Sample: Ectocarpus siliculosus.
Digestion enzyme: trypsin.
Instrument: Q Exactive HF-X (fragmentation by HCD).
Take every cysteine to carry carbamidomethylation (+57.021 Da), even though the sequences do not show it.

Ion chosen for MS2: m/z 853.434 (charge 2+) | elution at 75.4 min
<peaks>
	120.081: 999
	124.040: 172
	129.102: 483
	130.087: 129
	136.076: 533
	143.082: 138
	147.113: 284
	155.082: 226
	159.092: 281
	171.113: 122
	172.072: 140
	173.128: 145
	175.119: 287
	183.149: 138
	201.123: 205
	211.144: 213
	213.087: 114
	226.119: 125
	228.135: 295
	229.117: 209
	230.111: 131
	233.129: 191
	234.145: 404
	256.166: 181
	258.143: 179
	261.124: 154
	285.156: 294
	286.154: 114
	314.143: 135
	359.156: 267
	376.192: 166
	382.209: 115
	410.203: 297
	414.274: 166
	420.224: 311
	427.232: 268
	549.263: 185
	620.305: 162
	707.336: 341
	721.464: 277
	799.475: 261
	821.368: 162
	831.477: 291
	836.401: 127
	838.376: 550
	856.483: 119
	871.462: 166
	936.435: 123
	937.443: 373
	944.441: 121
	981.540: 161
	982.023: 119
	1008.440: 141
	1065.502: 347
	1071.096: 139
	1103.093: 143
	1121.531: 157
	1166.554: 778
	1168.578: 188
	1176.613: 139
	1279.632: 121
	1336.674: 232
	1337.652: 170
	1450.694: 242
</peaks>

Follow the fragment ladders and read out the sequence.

The precursor has m/z 853.434 and charge 2+, which gives a neutral mass of 1704.853 Da.

y series, reading in from the C-terminus, initial value water plus a proton (19.018):
y1 147.113: +128.095 = K
y2 234.145: +87.032 = S
y3 420.224: +186.079 = W
y4 549.263: +129.039 = E
y5 620.305: +71.042 = A
y6 707.336: +87.031 = S
y7 838.376: +131.040 = M
y8 937.443: +99.067 = V
y9 1065.502: +128.059 = Q
y10 1166.554: +101.052 = T
y11 1279.632: +113.078 = L/I
y13 1450.694: +171.062 = a gap that may be G + N (this step gives no order)
Intact peptide (MH+) less the final y ion: 255.17 = a gap that may be R + V (this step gives no order)

b-ion series, N-terminus onward, starting at 1.007 (a proton):
b2 143.082: +142.075 = a gap consistent with A + A
b3 256.166: +113.084 = L/I
b5 427.232: +171.066 = a gap that may be G + N (this step gives no order)

These steps get as far as [gap 142.075]L[gap 171.066]LTQVMSAEWSK, leaving the gaps open. I and L are not distinguished.

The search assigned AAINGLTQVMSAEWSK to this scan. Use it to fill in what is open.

- AA: calculated 142.074, observed 142.075
- NG: calculated 171.064, observed 171.066
Total: 1704.851 Da calculated, 1704.853 Da from the precursor.

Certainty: very high
Peak annotations:
ion	m/z
y1	147.113
y2	234.145
y3	420.224
y4	549.263
y5	620.305
y6	707.336
y7	838.376
y8	937.443
y9	1065.502
y10	1166.554
y11	1279.632
y13	1450.694
b2	143.082
b3	256.166
b5	427.232
y1-18	129.102
y1-17	130.087
b5-17	410.203
ING internal	285.156
imm W	159.092